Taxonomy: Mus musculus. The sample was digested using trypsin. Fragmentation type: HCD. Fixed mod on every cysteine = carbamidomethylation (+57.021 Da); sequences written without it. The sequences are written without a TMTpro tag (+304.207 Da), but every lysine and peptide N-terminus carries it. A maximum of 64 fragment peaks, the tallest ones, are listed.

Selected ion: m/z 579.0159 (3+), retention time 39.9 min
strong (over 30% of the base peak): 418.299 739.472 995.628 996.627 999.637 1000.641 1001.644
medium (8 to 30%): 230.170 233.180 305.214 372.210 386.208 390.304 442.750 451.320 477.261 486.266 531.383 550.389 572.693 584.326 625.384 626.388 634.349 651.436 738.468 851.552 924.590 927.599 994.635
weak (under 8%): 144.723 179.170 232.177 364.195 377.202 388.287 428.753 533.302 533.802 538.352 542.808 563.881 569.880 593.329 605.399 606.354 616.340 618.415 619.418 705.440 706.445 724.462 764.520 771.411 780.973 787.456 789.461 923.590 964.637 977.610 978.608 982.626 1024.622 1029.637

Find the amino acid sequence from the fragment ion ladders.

The precursor has m/z 579.0159 and charge 3+, which gives a neutral mass of 1734.026 Da.

The y series goes from the C-terminus, and its starting value is water plus a proton (19.018):
y1 451.320: +432.302 = K(+304.21)
y2 550.389: +99.069 = V
y3 651.436: +101.047 = T
y4 764.520: +113.084 = L/I
y5 851.552: +87.032 = S
y6 964.637: +113.085 = L/I
MH+ exceeds the last y ion by 770.40, corresponding to a stretch of undetermined residues

The b-ion series, read from the N-terminus, with a start of 1.007 (one proton):
b2 533.302: +532.295 = a gap consistent with M + P, or N + N, after taking off the terminal +304.21
b3 634.349: +101.047 = T
b4 771.411: +137.062 = H

These steps get as far as [gap 532.295]THLSLTVK, leaving the gaps open. Each L may be isoleucine.

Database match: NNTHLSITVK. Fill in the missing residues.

532.295 = [+304.2071]-NN (calculated 532.293)
The whole peptide comes to 1734.029 Da, against 1734.026 measured.

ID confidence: confident, 99%
Peak labels:
451.320  y1+
550.389  y2+
651.436  y3+
764.520  y4+
851.552  y5+
964.637  y6+
533.302  b2+
634.349  b3+
771.411  b4+
386.208  b4++
442.750  b5++
486.266  b6++
542.808  b7++
593.329  b8++
616.340  b3-H2O+
377.202  b4-H2O++
477.261  b6-H2O++
533.802  b7-H2O++
584.326  b8-H2O++
606.354  a3+
305.214  whole tag